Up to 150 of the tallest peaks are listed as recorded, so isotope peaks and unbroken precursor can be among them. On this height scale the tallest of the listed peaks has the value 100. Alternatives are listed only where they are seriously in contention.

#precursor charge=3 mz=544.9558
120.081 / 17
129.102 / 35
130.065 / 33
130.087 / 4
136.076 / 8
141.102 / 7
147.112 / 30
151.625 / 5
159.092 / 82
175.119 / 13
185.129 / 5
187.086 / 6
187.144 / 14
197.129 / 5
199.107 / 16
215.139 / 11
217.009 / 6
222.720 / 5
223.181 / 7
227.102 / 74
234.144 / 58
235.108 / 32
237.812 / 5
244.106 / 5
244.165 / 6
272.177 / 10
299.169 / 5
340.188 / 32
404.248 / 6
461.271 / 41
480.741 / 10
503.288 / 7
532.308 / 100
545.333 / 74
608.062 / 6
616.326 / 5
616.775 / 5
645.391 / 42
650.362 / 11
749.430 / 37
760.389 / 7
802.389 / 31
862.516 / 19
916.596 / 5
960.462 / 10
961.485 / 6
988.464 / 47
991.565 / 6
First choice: LTNRMEGWLAGGISK - 0.99
Elemental formula: C71H117N21O21S
Calculated monoisotopic mass: 1631.8454 Da
Mass error: +0.1 ppm
Protein match: Uncharacterized protein (NVIE_000160, A0A060HEY9)
Position in protein: 66-80
Neutral mass: 1631.846 Da
Order not fixed by the main ion series: N3-M5, E6-G7, G12-I13
Fragment annotation: 129.10 y1-H2O, 130.09 y1-NH3, 147.11 y1, 159.09 imm W, 185.13 int(LA), 187.14 a2, 197.13 b2-H2O, 215.14 b2, 234.14 y2, 244.11 int(GW), 299.17 int(LAGG), 404.25 y4, 461.27 y5, 532.31 y6, 616.33 b5, 645.39 y7, 760.39 y14++, 802.39 b7, 988.46 b8

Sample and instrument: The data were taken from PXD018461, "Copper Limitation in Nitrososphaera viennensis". The material is from Nitrososphaera viennensis EN76. Sample details: strain: EN76; material: cells; treatment: copper limitation (TETA chelator); time: 13 days; extract: TRIzol protein extract. Digestion of the proteins employed trypsin. What were the spectra measured on? Q Exactive Plus. Where isotope peaks gave a fragment's charge, it was converted to its singly charged m/z.